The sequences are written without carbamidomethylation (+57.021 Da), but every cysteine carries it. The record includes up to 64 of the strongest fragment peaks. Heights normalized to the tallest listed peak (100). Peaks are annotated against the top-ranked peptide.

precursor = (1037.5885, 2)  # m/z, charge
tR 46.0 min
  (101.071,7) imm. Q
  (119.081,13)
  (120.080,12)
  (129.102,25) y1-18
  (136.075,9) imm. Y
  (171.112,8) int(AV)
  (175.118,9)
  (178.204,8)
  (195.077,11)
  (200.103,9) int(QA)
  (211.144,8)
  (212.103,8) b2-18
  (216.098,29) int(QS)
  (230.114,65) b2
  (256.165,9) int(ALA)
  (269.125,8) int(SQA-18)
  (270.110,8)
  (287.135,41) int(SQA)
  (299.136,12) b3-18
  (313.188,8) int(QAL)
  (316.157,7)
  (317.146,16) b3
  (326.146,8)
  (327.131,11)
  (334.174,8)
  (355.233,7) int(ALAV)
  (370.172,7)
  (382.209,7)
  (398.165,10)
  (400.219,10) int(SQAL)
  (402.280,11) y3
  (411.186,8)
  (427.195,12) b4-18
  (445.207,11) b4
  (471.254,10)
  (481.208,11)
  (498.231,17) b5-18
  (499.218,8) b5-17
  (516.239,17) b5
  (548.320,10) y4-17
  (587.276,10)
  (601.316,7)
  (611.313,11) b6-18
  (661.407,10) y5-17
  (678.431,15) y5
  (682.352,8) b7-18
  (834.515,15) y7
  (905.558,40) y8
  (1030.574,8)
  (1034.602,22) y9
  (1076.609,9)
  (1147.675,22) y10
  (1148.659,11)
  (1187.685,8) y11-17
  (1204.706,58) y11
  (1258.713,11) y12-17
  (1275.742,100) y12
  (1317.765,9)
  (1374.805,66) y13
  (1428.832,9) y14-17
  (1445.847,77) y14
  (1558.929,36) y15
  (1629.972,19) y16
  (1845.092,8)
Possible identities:
* TQSQALAVAGLEAGVLYRVK - 0.99
Measured neutral mass: 2073.162 Da; Stretches of unproven order: T1-Q2, G14-V15, L16-Y17, R18-K20

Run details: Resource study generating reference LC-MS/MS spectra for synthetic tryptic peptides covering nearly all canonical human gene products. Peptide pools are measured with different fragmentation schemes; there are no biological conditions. Fragmented by HCD. The sample consists of synthetic peptides.